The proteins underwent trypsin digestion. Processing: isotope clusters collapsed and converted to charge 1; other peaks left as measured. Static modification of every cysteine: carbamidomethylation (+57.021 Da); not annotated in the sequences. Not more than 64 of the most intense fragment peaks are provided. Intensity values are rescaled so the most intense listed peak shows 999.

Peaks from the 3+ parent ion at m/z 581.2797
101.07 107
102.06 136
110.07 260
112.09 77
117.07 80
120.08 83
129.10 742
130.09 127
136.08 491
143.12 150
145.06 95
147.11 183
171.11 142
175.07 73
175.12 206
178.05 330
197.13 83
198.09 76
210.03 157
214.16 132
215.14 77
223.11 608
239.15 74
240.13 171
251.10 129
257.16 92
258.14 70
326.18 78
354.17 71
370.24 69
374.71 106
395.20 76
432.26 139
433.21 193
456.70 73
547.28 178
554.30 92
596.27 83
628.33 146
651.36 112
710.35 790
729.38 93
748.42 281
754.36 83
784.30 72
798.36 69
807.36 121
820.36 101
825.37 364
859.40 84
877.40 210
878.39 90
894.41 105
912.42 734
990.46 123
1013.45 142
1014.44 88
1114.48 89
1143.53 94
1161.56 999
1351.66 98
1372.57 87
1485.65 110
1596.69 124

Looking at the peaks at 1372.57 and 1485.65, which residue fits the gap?
The gap amounts to 113.08; the matching residue is leucine or isoleucine (L/I) at residue mass 113.08.

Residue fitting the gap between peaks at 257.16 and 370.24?
The gap is 113.08, which matches leucine or isoleucine (L/I), residue mass 113.08.

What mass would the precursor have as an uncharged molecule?
Applying (m/z − 1.00728) × 3 yields 1740.817 Da.

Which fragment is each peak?
147.11 y1 +K | 432.26 y3 +RE | 547.28 y4 +D | 710.35 y5 +Y | 825.37 y6 +D | 912.42 y7 +S | 456.70 y7 2+ | 1013.45 y8 +T | 1372.57 y11 +EET | 1485.65 y12 +I | 807.36 y13 2+ +Q | 257.16 b2 +KQ | 370.24 b3 +I | 628.33 b5 +EE | 729.38 b6 +T | 798.36 b13 2+ | 129.10 y1-H2O | 130.09 y1-NH3 | 258.14 y2-H2O | 894.41 y7-H2O | 1596.69 y13-NH3 | 239.15 b2-H2O | 240.13 b2-NH3 | 120.08 b2-H2O 2+ | 101.07 immonium Q | 102.06 immonium E | 112.09 immonium R-NH3 | 136.08 immonium Y

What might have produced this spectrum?
KQIEETTSDYDREK
Match probability: 99%

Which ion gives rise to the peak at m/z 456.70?
At m/z 456.70: y7 2+, corresponding to the last 7 residues (SDYDREK), charge 2+.

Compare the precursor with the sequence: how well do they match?
The theoretical m/z is 581.2795, which gives an error of +0.4 ppm.